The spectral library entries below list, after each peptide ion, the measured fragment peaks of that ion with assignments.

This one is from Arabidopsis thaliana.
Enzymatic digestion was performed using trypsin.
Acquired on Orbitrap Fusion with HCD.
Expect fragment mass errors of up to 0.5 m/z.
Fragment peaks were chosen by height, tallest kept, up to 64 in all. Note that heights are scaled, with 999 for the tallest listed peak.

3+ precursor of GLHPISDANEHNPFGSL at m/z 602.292
[201.1,154] (y2-H2O)
[217.1,118]
[219.1,388] (y2)
[221.1,238]
[235.1,81]
[243.2,96]
[258.1,257] (y3-H2O)
[276.1,85] (y3)
[290.2,381] (b3-H2O)
[308.2,978] (b3)
[309.2,122]
[371.2,89]
[502.1,120]
[518.3,105] (b5)
[544.4,81]
[558.2,155]
[563.7,105]
[570.2,80]
[572.0,110]
[586.5,441] (b11 2+)
[598.2,107]
[629.2,96]
[630.0,213]
[634.3,121] (y6)
[635.1,224]
[643.2,994] (b12 2+)
[643.9,999]
[645.2,131]
[692.1,451] (b13 2+)
[693.0,89]
[701.0,85] (y13 2+)
[702.5,88]
[703.1,85]
[720.3,125] (b7)
[727.3,84]
[731.9,79]
[734.5,86]
[743.1,115]
[751.3,115]
[751.9,140]
[765.7,278] (b14 2+)
[768.3,142]
[773.3,135] (b8-H2O)
[774.5,136]
[779.8,131]
[793.7,149] (b15 2+)
[794.4,314]
[828.3,169] (b16-H2O 2+)
[829.1,179]
[837.5,114] (b16 2+)
[846.4,127]
[864.4,155]
[978.4,348]
[979.4,170]
[980.3,96]
[1034.5,199] (b10)
[1035.5,106] (b10 M+1)
[1172.5,82]
[1222.6,116]
[1279.6,112]
[1280.6,83]
[1285.5,98] (b12)
[1286.5,117]
[1348.6,94]
Est. probability: 0.99

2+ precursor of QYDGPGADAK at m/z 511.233
[215.1,43]
[218.1,556] (y2)
[219.1,111]
[224.1,70]
[226.2,48]
[232.2,367]
[233.1,281]
[246.1,196]
[247.1,811]
[248.0,116]
[264.1,282] (a2)
[265.1,56]
[270.1,40]
[274.2,102] (b2-H2O)
[275.1,244] (b2-NH3)
[276.0,60]
[279.6,191] (y6 2+)
[280.3,67]
[292.2,40] (b2)
[308.2,72] (y7 2+)
[309.0,67]
[315.2,42] (y3-H2O)
[333.2,192] (y3)
[336.3,52]
[341.1,188]
[342.0,48]
[380.2,46]
[389.1,123] (b3-H2O)
[390.2,186] (b3-NH3)
[398.2,84]
[404.1,94] (y4)
[408.2,41]
[412.2,42]
[432.2,54]
[446.2,51] (b4-H2O)
[447.2,114] (b4-NH3 or y9 2+)
[461.3,291] (y5)
[462.3,109] (y5 M+1)
[469.3,55]
[493.8,171]
[495.2,49]
[498.3,56]
[502.5,999] (p-H2O 2+)
[555.3,43]
[558.3,430] (y6)
[559.3,132] (y6 M+1)
[573.3,42]
[584.2,42]
[597.3,45] (y7-H2O)
[600.3,75] (b6-H2O)
[601.3,75] (b6-NH3)
[615.3,601] (y7)
[616.3,179] (y7 M+1)
[671.3,79] (b7-H2O)
[712.4,111] (y8-H2O)
[713.3,54]
[730.3,573] (y8)
[731.4,305] (y8 M+1)
[786.3,473] (b8-H2O)
[787.3,197]
[857.4,69] (b9-H2O)
[875.3,51] (b9)
[893.4,84] (y9)
[894.4,43] (y9 M+1)
Est. probability: 0.99

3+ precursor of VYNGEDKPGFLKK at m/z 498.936
[221.1,112]
[226.0,80]
[231.2,57]
[232.1,89]
[233.0,80]
[235.2,728] (a2)
[236.0,132]
[237.1,134]
[242.2,58]
[244.1,91]
[246.1,321]
[247.1,170]
[258.1,108]
[263.1,128] (b2)
[274.1,138]
[275.2,219] (y2)
[278.1,112]
[301.1,70]
[302.1,157]
[321.2,106]
[322.2,64]
[361.3,74]
[367.2,56]
[388.2,64] (y3)
[389.2,56]
[402.8,104]
[415.2,81]
[416.1,100]
[445.3,189]
[446.3,73]
[535.4,59] (y4)
[543.4,145]
[544.3,68]
[559.8,305] (y10 2+)
[560.5,190]
[574.3,333] (y5-H2O)
[575.3,119] (y5-H2O M+1)
[592.4,56] (y5)
[599.7,76]
[606.3,79]
[607.5,107]
[608.6,413]
[617.2,999] (y11 2+)
[671.5,58]
[672.5,57]
[689.5,561] (y6)
[690.5,325] (y6 M+1)
[698.4,264] (y12 2+)
[699.1,267]
[721.4,539]
[722.3,588]
[723.4,248]
[724.6,59]
[733.4,65]
[783.5,57]
[817.6,125] (y7)
[818.5,66] (y7 M+1)
[822.5,178]
[823.5,91]
[932.5,107] (y8)
[933.6,94]
[958.4,83]
[972.5,60]
[1118.6,87] (y10)
Est. probability: 0.99

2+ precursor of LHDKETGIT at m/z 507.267
[204.1,56]
[223.1,100] (a2)
[233.2,50]
[234.1,136] (b2-NH3)
[251.1,374] (b2)
[252.2,42]
[253.1,37]
[340.5,28]
[355.2,43]
[362.7,30]
[366.0,57]
[368.7,61]
[373.1,74]
[377.2,363]
[377.9,85]
[382.3,82] (y7 2+ or b7-H2O 2+)
[383.2,77]
[391.2,108] (y4)
[391.8,60]
[396.7,53]
[401.2,33]
[416.2,47]
[416.8,38]
[424.9,133]
[426.1,35]
[433.9,999]
[434.8,31]
[438.9,55]
[441.5,32]
[448.1,76]
[451.0,347] (y8 2+)
[456.1,27]
[489.7,27]
[490.4,32]
[498.2,36]
[498.8,59]
[529.3,28]
[531.2,30]
[605.3,51] (b5-H2O)
[606.5,38]
[616.4,129]
[617.4,30]
[623.3,67] (b5)
[626.3,35]
[644.3,130]
[645.2,54]
[646.8,35]
[668.3,77]
[669.4,30]
[697.5,56]
[724.4,40] (b6)
[725.3,27]
[753.4,31] (a7)
[763.4,251] (y7)
[764.3,115]
[781.4,368] (b7)
[782.3,172] (b7 M+1)
[810.5,30]
[866.5,52]
[867.4,33]
[876.4,42] (b8-H2O)
[894.5,156] (b8)
[895.5,75] (b8 M+1)
[900.4,36] (y8)
Est. probability: 0.99

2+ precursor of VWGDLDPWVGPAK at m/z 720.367
[226.1,71]
[229.1,91]
[244.1,63]
[256.2,60]
[258.1,406] (a2)
[259.0,72]
[280.3,100]
[284.3,74]
[286.2,335] (b2)
[287.1,79]
[298.1,55] (y3-NH3)
[315.1,97] (a3 or y3)
[320.1,57]
[344.1,53]
[359.2,105]
[371.1,51]
[372.2,385] (y4)
[373.4,112]
[383.2,88]
[385.4,52]
[391.2,55]
[414.2,75]
[415.1,69]
[454.2,51] (y5-NH3)
[455.1,73]
[458.2,60] (b4)
[471.3,215] (y5)
[472.2,88] (y5 M+1)
[490.3,61]
[542.3,52]
[570.3,85]
[571.3,83] (b5)
[587.2,57]
[604.5,57]
[631.4,165]
[632.4,106]
[633.3,73]
[640.3,54] (y6-NH3)
[662.2,57]
[702.2,66]
[711.4,60] (p-H2O 2+)
[730.4,59]
[754.5,999] (y7)
[755.4,418] (y7 M+1)
[756.2,102]
[783.4,93] (b7)
[827.5,456]
[828.5,257]
[829.4,73]
[840.4,75]
[869.4,180] (y8)
[870.5,71] (y8 M+1)
[897.2,62]
[935.4,65]
[949.5,70]
[982.6,143] (y9)
[983.5,55] (y9 M+1)
[1013.5,72]
[1014.7,71]
[1097.6,95] (y10)
[1098.5,63] (y10 M+1)
[1154.6,679] (y11)
[1155.5,437] (y11 M+1)
[1340.6,54] (y12)
Est. probability: 0.99

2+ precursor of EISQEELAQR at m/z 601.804
[215.1,842] (a2)
[216.1,348]
[217.0,38]
[225.1,99] (b2-H2O)
[241.0,39]
[243.1,149] (b2)
[244.1,46]
[258.1,52]
[259.0,40]
[286.1,80] (y2-NH3)
[303.2,139] (y2)
[311.3,67]
[312.2,150] (b3-H2O)
[328.1,62]
[345.1,73]
[357.2,45] (y3-NH3)
[374.2,262] (y3)
[375.1,38] (y3 M+1)
[387.3,65]
[415.2,214]
[416.2,54]
[422.2,48]
[428.4,143]
[440.2,90] (b4-H2O)
[448.7,53]
[454.2,50]
[458.3,48] (b4)
[463.1,93]
[472.2,108]
[474.2,71]
[481.0,89] (y8 2+)
[487.2,269] (y4)
[487.7,50]
[488.2,82]
[552.5,42]
[556.5,42]
[557.3,48]
[569.4,70]
[570.3,44]
[573.3,363]
[574.3,156]
[575.6,42]
[583.3,59]
[584.5,90]
[593.5,57]
[598.4,46] (y5-H2O)
[616.4,412] (y5)
[617.3,125] (y5 M+1)
[727.4,68] (y6-H2O)
[745.4,846] (y6)
[746.6,281] (y6 M+1)
[785.3,96]
[786.4,45]
[856.4,134] (y7-NH3)
[857.4,73] (y7-NH3 M+1)
[873.5,237] (y7)
[874.6,152] (y7 M+1)
[886.4,57]
[925.3,40]
[942.4,42] (y8-H2O)
[943.4,95] (y8-NH3)
[960.4,999] (y8)
[961.4,419] (y8 M+1)
[962.2,103]
Est. probability: 0.99